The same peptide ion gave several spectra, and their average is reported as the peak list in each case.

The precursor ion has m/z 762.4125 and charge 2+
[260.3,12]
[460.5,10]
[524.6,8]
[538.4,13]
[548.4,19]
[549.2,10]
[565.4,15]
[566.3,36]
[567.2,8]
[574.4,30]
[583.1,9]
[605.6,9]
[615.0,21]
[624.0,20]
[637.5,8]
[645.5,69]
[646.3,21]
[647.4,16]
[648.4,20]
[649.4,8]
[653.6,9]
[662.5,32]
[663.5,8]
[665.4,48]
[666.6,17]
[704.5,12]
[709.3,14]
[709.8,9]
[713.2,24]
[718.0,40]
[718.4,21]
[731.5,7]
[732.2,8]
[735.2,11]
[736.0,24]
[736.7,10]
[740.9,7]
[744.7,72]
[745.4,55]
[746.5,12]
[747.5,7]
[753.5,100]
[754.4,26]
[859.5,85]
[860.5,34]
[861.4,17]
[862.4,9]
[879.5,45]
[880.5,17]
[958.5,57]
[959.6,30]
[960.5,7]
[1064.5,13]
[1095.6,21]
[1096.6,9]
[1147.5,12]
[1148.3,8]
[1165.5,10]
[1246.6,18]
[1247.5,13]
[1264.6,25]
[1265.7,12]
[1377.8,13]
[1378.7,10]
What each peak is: y2 at 260.3; y10^2 or b5-H2O at 548.4; b5 at 566.3; b5 iso1 at 567.2; y11^2 at 605.6; a6 at 637.5; y6 at 645.5; b6-NH3 at 648.4; b6-NH3 iso1 at 649.4; y12^2 at 662.5; b6 at 665.4; b6 iso1 at 666.6; p-H2O^2 at 753.5; y8 at 859.5; y8 iso1 at 860.5; b8 at 879.5; b8 iso1 at 880.5; y9 at 958.5; y9 iso1 at 959.6; b10 at 1064.5; y10 at 1095.6; y10 iso1 at 1096.6; b11-H2O at 1147.5; b11-H2O iso1 at 1148.3; b11 at 1165.5; b12-H2O at 1246.6; b12-H2O iso1 at 1247.5; b12 at 1264.6; b12 iso1 at 1265.7; b13 at 1377.8; b13 iso1 at 1378.7
Putative peptide: VTNNHVVDNATVIK
ID confidence: 99%
Molecular formula: C65H110N20O22
Calculated mass: 1522.8104 Da
Cleavages seen: 10 of 13
Protein match: Periplasmic serine endoprotease DegP (degP, P0C0V0)
Location: 127-140
Taxon: Escherichia coli
Stretches of unproven order: V1-T2, V7-D8, N9-A10

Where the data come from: The biological material was derived from Escherichia coli. The spectra were recorded with CID fragmentation. Expect fragment mass errors of up to 0.5 m/z.